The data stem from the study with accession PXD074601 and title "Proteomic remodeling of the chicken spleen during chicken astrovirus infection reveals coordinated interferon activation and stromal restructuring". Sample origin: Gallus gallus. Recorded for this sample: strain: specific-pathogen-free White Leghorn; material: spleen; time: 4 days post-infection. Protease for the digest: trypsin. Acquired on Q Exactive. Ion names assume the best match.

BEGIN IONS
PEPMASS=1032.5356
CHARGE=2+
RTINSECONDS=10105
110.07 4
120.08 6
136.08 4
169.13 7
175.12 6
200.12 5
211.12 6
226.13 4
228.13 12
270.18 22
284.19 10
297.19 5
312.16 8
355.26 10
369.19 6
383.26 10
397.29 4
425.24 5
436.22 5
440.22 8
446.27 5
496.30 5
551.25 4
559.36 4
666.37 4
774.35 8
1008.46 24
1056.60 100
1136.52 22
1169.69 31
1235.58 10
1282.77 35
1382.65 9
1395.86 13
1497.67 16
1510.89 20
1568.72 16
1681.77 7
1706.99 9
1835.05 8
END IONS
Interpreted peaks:
774.35 y6
1008.46 y8 +PH
1136.52 y10 +GA
1235.58 y11 +V
1382.65 y12 +F
1497.67 y13 +D
1568.72 y14 +A
270.18 b3 +VGL
383.26 b4 +L
1056.60 b11
110.07 immonium H
120.08 immonium F
Peptide candidates:
#1 VGLLLADFVGAPHFMDSFK - near certain, 99%
Modified residues: none; Formula: C98H146N22O25S; Error: +0.8 ppm; Backbone bonds with an ion: 9 of 18; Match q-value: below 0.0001; Species: Gallus gallus; Observed mass: 2063.057 Da
Apparently also in the isolation window: VQAGPVDILLPSALEIGLTR, 2+, precursor 1031.60. Ions: y1 175.12, b2 228.13, y4 446.27, y5 559.36, y11 1169.69, y12 1282.77, y13 1395.86, y14 1510.89, y16 1706.99, y18 1835.05